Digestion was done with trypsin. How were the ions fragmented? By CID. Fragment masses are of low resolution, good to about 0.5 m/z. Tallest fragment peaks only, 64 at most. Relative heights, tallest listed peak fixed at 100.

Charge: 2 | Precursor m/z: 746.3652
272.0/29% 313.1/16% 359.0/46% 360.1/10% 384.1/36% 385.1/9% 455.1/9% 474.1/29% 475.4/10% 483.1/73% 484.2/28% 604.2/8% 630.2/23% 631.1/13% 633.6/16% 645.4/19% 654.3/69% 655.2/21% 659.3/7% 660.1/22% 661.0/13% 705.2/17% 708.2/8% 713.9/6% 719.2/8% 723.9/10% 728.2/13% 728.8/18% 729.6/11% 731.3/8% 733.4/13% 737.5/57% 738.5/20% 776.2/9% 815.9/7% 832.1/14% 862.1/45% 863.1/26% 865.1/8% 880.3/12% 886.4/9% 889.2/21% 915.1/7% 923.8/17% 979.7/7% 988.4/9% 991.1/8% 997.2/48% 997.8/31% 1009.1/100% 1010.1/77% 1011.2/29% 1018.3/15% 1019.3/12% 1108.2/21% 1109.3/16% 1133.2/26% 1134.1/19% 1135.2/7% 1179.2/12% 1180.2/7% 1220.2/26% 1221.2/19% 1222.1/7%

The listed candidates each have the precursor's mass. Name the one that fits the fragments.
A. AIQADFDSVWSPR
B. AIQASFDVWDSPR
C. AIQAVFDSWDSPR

Candidate C. The b and y ions that match come to 10 for A, 14 for B and 17 for C.

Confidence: firm, 99%
Identified fragments: y2 = 272.0, y3 = 359.0, y4 = 474.1, y5 = 660.1, y7 = 862.1, y8 = 1009.1, y9 = 1108.2, y10 = 1179.2, y11(2+) = 654.3, b3 = 313.1, b4 = 384.1, b5 = 483.1, b6 = 630.2, b8 = 832.1, b9 = 1018.3, b10 = 1133.2, b11 = 1220.2, b7-NH3 = 728.2, a5 = 455.1, p-H2O(2+) = 737.5, y3 iso1 = 360.1, b4 iso1 = 385.1, b5 iso1 = 484.2, y7 iso1 = 863.1, y8 iso1 = 1010.1, b9 iso1 = 1019.3, y9 iso1 = 1109.3, b10 iso1 = 1134.1, y10 iso1 = 1180.2, b11 iso1 = 1221.2